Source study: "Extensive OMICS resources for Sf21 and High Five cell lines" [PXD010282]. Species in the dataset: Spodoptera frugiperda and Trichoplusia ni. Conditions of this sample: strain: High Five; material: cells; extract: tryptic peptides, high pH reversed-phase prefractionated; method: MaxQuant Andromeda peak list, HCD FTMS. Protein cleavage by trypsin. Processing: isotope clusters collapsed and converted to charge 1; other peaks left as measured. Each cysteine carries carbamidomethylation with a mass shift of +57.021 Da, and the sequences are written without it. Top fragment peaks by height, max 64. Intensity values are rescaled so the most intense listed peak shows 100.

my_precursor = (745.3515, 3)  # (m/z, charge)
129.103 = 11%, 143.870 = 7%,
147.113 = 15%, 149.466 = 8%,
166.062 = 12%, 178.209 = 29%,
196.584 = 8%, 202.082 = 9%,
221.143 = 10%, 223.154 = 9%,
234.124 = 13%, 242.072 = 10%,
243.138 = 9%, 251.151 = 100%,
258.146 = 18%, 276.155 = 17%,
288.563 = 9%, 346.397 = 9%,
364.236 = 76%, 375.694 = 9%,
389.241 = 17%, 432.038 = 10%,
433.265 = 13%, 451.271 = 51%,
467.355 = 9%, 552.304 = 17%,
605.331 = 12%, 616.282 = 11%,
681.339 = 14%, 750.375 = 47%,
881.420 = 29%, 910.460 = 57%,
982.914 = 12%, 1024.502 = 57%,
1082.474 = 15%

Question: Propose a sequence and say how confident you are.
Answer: LHISPSN[+0.9840]MSNQNTQEYLEK
Posterior probability: 0.95

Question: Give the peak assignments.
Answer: 147.113 (y1), 276.155 (y2), 389.241 (y3), 552.304 (y4), 681.339 (y5), 910.460 (y7), 1024.502 (y8), 251.151 (b2), 364.236 (b3), 451.271 (b4), 750.375 (b7), 375.694 (b7(2+)), 881.420 (b8), 1082.474 (b10), 129.103 (y1-H2O), 258.146 (y2-H2O), 223.154 (a2), 202.082 (internal-SN)

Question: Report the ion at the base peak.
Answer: m/z 251.151 is identified as b2, representing the first 2 residues (LH), charge 1+.

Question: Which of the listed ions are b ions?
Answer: b2, b3, b4, b7, b8 and b10.

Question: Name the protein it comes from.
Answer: Histone deacetylase (LOC113496752, A0A7E5VU84, Trichoplusia ni), residues 344 to 362.

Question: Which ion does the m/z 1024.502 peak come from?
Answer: The annotation at m/z 1024.502 is y8, which stands for the last 8 residues (NTQEYLEK), charge 1+.